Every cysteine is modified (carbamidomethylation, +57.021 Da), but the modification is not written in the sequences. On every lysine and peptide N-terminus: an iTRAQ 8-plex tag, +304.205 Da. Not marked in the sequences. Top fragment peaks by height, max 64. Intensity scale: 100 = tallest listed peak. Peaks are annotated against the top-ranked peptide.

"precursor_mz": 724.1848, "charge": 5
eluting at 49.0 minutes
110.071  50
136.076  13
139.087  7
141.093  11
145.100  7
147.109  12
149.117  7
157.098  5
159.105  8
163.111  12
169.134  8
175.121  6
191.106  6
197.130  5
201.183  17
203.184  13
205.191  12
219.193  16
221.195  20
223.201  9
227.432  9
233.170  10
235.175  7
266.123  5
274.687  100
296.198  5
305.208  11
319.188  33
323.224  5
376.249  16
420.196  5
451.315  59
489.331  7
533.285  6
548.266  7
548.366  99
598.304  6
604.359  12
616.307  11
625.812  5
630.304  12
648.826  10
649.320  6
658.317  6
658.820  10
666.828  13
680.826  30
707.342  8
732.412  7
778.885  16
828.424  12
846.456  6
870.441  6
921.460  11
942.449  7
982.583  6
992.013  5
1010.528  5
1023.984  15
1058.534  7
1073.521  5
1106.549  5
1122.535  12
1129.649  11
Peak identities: 451.315 y1 +K, 548.366 y2 +P, 274.687 y2^2+, 376.249 b1 +A, 489.331 b2 +L, 604.359 b3 +D, 732.412 b4 +Q, 846.456 b5 +N, 1122.535 b7 +M[+15.9949]E, 630.304 b8^2+ +H, 680.826 b9^2+ +T, 778.885 b11^2+ +PV, 828.424 b12^2+ +V, 1023.984 b15^2+ +FED, 1073.521 b16^2+ +V, 1058.534 b7-64, 266.123 internal HQ, 296.198 internal PVV, 110.071 imm H
Peptide call: ALDQNM[+15.9949]EHTPVVFEDVM[+15.9949]LHQATLLPK
Certainty: secure, 99%
Modified residues: oxidation on M6 and oxidation on M17
Elemental formula: C146[13C]14H258N40[15N]2O48S2
Precursor mass error: -0.4 ppm
Intensity explained: 53%
Bonds covered: 14 of 25
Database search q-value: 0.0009
Stretches of unproven order: M6-E7, P10-V11, F13-D15, M17-L24

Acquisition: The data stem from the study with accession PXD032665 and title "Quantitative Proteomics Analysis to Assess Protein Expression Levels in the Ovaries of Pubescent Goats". The sample was prepared from Capra hircus. Conditions of this sample: strain: Anhui white goat; material: ovary; itraq mix: prepubertal and pubertal ovaries. The peptides result from digestion with trypsin. Mass spectrometer: Q Exactive HF.